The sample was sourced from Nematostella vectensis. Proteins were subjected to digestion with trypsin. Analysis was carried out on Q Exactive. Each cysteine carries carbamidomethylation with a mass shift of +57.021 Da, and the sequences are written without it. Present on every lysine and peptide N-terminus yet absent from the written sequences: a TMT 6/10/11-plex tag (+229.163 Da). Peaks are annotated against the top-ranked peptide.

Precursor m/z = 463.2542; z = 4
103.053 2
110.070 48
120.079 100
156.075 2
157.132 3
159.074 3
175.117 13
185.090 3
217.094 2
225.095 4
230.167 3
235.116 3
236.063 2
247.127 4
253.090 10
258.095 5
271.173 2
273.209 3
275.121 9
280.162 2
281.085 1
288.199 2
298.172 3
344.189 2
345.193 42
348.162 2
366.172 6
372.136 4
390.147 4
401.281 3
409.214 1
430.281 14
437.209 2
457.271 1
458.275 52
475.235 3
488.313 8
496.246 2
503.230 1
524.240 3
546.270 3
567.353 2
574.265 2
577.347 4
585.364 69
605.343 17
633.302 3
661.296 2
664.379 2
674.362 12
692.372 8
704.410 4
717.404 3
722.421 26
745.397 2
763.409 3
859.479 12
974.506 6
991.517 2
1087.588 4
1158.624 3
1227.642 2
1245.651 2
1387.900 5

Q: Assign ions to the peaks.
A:
175.117 → y1
288.199 → y2
401.281 → y3
488.313 → y4
585.364 → y5
722.421 → y6
859.479 → y7
974.506 → y8
1087.588 → y9
1158.624 → y10
1245.651 → y11
345.193 → b1
458.275 → b2
605.343 → b3
692.372 → b4
763.409 → b5
991.517 → b7
271.173 → y2-NH3
567.353 → y5-H2O
704.410 → y6-H2O
1227.642 → y11-H2O
674.362 → b4-H2O
745.397 → b5-H2O
430.281 → a2
577.347 → a3
664.379 → a4
159.074 → int(SA)
185.090 → int(PS)
225.095 → int(DH-CO)
235.116 → int(HP)
247.127 → int(HH-CO)
253.090 → int(DH)
275.121 → int(HH)
280.162 → int(PSI-H2O)
298.172 → int(PSI)
366.172 → int(LDH)
390.147 → int(DHH)
437.209 → int(ALDH)
503.230 → int(LDHH)
110.070 → imm. H
120.079 → imm. F
230.167 → intact tag

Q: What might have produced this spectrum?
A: DLFSALDHHPSILR
How sure: 99%

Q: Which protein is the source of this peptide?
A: Serine/threonine-protein kinase receptor (NEMVEDRAFT_v1g104199, A7S4E9), residues 139 to 152.

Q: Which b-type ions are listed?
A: b1, b2, b3, b4, b5 and b7.

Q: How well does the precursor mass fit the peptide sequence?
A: theoretical_mz=463.2585; error=-9.3 ppm.